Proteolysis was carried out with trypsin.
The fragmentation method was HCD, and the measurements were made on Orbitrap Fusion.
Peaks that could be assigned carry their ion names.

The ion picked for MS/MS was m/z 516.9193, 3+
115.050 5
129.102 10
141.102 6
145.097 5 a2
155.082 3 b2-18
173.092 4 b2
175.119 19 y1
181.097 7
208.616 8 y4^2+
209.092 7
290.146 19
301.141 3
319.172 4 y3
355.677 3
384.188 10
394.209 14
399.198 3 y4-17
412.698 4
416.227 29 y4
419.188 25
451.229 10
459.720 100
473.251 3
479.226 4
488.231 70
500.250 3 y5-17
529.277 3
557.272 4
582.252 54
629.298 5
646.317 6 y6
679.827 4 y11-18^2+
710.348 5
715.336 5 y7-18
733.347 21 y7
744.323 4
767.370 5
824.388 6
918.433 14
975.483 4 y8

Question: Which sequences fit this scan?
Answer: ATQC(+57.02)LK(+114.04)SETPGSR
Conf.: almost certain

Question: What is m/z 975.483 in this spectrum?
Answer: The m/z 975.483 peak is y8, meaning the last 8 residues (KSETPGSR), charge 1+.

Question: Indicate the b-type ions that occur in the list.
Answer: b2.